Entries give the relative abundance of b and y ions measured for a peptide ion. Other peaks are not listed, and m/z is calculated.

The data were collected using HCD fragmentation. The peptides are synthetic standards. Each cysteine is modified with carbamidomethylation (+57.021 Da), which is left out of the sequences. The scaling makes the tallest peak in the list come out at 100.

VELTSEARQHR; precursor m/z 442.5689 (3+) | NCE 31
- 175.119 (int. 16) <y1+>
- 229.118 (int. 20) <b2+>
- 334.191 (int. 7) <y5++>
- 442.228 (int. 20) <y7++>
- 492.752 (int. 26) <y8++>
- 549.294 (int. 100) <y9++>
- 613.815 (int. 60) <y10++>

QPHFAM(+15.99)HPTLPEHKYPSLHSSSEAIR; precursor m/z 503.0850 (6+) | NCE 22
- 175.119 (int. 27) <y1+>
- 180.124 (int. 14) <y3++>
- 226.119 (int. 4) <b2+>
- 288.161 (int. 3) <y5++>
- 288.203 (int. 74) <y2+>
- 359.240 (int. 100) <y3+>
- 433.192 (int. 12) <b7++>
- 443.723 (int. 8) <y8++>
- 492.260 (int. 32) <y13+++>
- 537.946 (int. 32) <y14+++>
- 575.315 (int. 21) <y5+>
- 581.283 (int. 8) <b5+>
- 588.785 (int. 11) <b10++>
- 592.307 (int. 53) <y11++>
- 613.311 (int. 20) <y16+++>
- 662.347 (int. 18) <y6+>
- 673.839 (int. 20) <y12++>
- 717.039 (int. 10) <y19+++>
- 749.379 (int. 14) <y7+>

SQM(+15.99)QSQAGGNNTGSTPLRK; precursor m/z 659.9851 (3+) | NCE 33
- 147.113 (int. 13) <y1+>
- 216.098 (int. 100) <b2+>
- 257.179 (int. 8) <y4++>
- 363.133 (int. 28) <b3+>
- 379.730 (int. 8) <y7++>
- 430.253 (int. 12) <y8++>
- 487.275 (int. 12) <y9++>
- 491.192 (int. 15) <b4+>
- 513.351 (int. 50) <y4+>
- 572.807 (int. 12) <y11++>
- 601.318 (int. 42) <y12++>
- 614.398 (int. 18) <y5+>
- 636.836 (int. 41) <y13++>
- 700.866 (int. 21) <y14++>
- 701.430 (int. 9) <y6+>
- 744.382 (int. 72) <y15++>
- 758.452 (int. 86) <y7+>
- 777.320 (int. 10) <b7+>
- 808.411 (int. 28) <y16++>
- 859.500 (int. 30) <y8+>
- 881.929 (int. 83) <y17++>
- 973.543 (int. 11) <y9+>
- 1201.628 (int. 20) <y12+>
- 1272.666 (int. 15) <y13+>

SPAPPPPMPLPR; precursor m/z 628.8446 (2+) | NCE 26
- 185.092 (int. 4) <b2+>
- 256.129 (int. 5) <b3+>
- 353.182 (int. 12) <b4+>
- 404.231 (int. 11) <y7++>
- 450.235 (int. 1) <b5+>
- 452.757 (int. 14) <y8++>
- 501.284 (int. 100) <y9++>
- 536.802 (int. 7) <y10++>
- 585.329 (int. 1) <y11++>
- 613.349 (int. 1) <y5+>
- 710.402 (int. 1) <y6+>
- 807.455 (int. 6) <y7+>
- 904.507 (int. 15) <y8+>
- 1001.560 (int. 7) <y9+>
- 1072.597 (int. 3) <y10+>

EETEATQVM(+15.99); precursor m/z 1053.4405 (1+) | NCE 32
- 166.053 (int. 61) <y1+>
- 259.092 (int. 24) <b2+>
- 265.122 (int. 100) <y2+>
- 360.140 (int. 26) <b3+>
- 393.180 (int. 21) <y3+>
- 489.183 (int. 18) <b4+>
- 494.228 (int. 30) <y4+>
- 560.220 (int. 30) <b5+>
- 661.268 (int. 28) <b6+>
- 789.326 (int. 21) <b7+>
- 888.395 (int. 12) <b8+>

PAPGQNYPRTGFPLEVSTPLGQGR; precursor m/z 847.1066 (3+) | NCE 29
- 169.097 (int. 31) <b2+>
- 175.119 (int. 3) <y1+>
- 232.140 (int. 3) <y2+>
- 266.150 (int. 1) <b3+>
- 314.182 (int. 19) <y6++>
- 323.171 (int. 2) <b4+>
- 360.199 (int. 1) <y3+>
- 364.706 (int. 4) <y7++>
- 417.220 (int. 11) <y4+>
- 451.230 (int. 1) <b5+>
- 457.756 (int. 1) <y9++>
- 530.305 (int. 6) <y5+>
- 627.346 (int. 100) <y12++>
- 627.357 (int. 100) <y6+>
- 643.817 (int. 4) <b12++>
- 692.344 (int. 1) <b13++>
- 728.405 (int. 25) <y7+>
- 748.886 (int. 2) <b14++>
- 779.915 (int. 6) <y15++>
- 813.407 (int. 18) <b15++>
- 815.437 (int. 84) <y8+>
- 857.965 (int. 3) <y16++>
- 862.941 (int. 2) <b16++>
- 906.492 (int. 32) <y17++>
- 914.505 (int. 39) <y9+>
- 988.023 (int. 13) <y18++>
- 1043.548 (int. 30) <y10+>
- 1045.045 (int. 21) <y19++>
- 1090.560 (int. 5) <b21++>
- 1109.074 (int. 9) <y20++>
- 1137.585 (int. 25) <y21++>
- 1139.559 (int. 1) <b11+>
- 1156.632 (int. 7) <y11+>
- 1186.111 (int. 88) <y22++>
- 1221.630 (int. 8) <y23++>
- 1253.685 (int. 10) <y12+>
- 1286.628 (int. 6) <b12+>
- 1400.753 (int. 1) <y13+>
- 1625.807 (int. 1) <b15+>

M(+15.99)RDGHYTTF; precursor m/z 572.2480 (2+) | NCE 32
- 166.086 (int. 15) <y1+>
- 267.134 (int. 38) <y2+>
- 304.144 (int. 1) <b2+>
- 307.129 (int. 56) <b5++>
- 368.182 (int. 5) <y3+>
- 388.661 (int. 49) <b6++>
- 419.171 (int. 5) <b3+>
- 439.185 (int. 54) <b7++>
- 476.192 (int. 4) <b4+>
- 489.709 (int. 21) <b8++>
- 531.245 (int. 14) <y4+>
- 613.251 (int. 100) <b5+>
- 668.304 (int. 1) <y5+>
- 776.314 (int. 25) <b6+>
- 840.352 (int. 1) <y7+>
- 877.362 (int. 7) <b7+>
- 978.410 (int. 1) <b8+>

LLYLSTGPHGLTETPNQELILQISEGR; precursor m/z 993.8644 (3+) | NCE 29
- 175.119 (int. 11) <y1+>
- 227.175 (int. 34) <b2+>
- 232.140 (int. 19) <y2+>
- 361.183 (int. 12) <y3+>
- 390.239 (int. 32) <b3+>
- 448.215 (int. 46) <y4+>
- 503.323 (int. 6) <b4+>
- 561.299 (int. 40) <y5+>
- 689.358 (int. 58) <y6+>
- 748.907 (int. 25) <y13++>
- 799.431 (int. 6) <y14++>
- 802.442 (int. 100) <y7+>
- 847.941 (int. 5) <b16++>
- 911.970 (int. 12) <b17++>
- 915.526 (int. 60) <y8+>
- 976.492 (int. 29) <b18++>
- 982.536 (int. 8) <b9+>
- 1028.610 (int. 35) <y9+>
- 1033.034 (int. 10) <b19++>
- 1152.641 (int. 9) <b11+>
- 1157.652 (int. 28) <y10+>
- 1195.619 (int. 6) <y22++>
- 1239.135 (int. 7) <y23++>
- 1285.711 (int. 10) <y11+>
- 1295.677 (int. 6) <y24++>
- 1382.731 (int. 16) <b13+>
- 1399.754 (int. 6) <y12+>
- 1483.779 (int. 29) <b14+>
- 1496.807 (int. 13) <y13+>